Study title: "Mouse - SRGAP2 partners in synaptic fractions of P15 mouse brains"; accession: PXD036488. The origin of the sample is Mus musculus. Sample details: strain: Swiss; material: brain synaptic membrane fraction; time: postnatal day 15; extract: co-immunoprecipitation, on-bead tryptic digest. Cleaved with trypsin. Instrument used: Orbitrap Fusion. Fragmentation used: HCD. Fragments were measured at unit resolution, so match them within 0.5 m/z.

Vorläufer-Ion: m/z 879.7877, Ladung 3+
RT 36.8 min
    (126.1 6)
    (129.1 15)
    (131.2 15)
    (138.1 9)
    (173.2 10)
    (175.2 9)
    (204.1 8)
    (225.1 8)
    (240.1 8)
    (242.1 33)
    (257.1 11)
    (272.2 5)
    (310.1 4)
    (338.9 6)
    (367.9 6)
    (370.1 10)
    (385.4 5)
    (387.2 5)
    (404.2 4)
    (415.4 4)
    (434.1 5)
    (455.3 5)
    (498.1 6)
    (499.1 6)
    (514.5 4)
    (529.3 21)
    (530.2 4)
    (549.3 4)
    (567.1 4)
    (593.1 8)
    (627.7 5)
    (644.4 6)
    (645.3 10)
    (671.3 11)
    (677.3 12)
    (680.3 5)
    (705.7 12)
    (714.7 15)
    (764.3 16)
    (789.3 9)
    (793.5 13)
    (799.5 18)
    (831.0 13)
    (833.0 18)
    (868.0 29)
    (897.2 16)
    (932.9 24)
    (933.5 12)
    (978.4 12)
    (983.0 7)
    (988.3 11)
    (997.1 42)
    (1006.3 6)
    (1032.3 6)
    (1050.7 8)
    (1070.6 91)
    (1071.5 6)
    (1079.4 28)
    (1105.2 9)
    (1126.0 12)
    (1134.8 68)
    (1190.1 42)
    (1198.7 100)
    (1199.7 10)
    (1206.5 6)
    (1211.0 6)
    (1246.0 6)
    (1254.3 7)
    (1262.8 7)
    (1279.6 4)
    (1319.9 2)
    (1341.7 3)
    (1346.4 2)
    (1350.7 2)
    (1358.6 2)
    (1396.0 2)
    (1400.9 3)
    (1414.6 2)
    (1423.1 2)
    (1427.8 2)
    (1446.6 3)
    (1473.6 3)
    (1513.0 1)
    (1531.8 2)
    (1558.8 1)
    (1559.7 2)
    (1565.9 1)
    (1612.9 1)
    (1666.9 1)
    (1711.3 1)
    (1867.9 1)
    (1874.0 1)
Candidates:
1. LQQQFQAESARLQAEHQDQLLR [99%]
PTMs: none
Molecular formula: C112H181N37O37
Calculated mass: 2636.3419 Da
Intensity explained: 49%
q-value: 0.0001
Protein's organism: Mus musculus
Residues whose order the peaks leave open: A7-E8, A10-R11, Q13-E15, H16-D18, Q19-L21
Fragment annotation: 1198.7 [y(20)^2] | 1070.6 [y(18)^2] | 1134.8 [y(19)^2] | 997.1 [y(17)^2] | 242.1 [b(2)] | 932.9 [y(16)^2] | 529.3 [y(4)] | 833.0 [y(14)^2] | 799.5 [y(20)^3] | 1126.0 [y(19)-H2O^2 or y(19)-NH3^2] | 370.1 [b(3)] | 645.3 [b(5)] | 789.3 [y(13)^2] | 175.2 [y(1)] | 225.1 [b(2)-NH3] | 1262.8 [y(21)^2] | 498.1 [b(4)] | 455.3 [y(7)^2] | 530.2 [y(4)+i] | 1400.9 [b(12)] | 1350.7 [y(11)]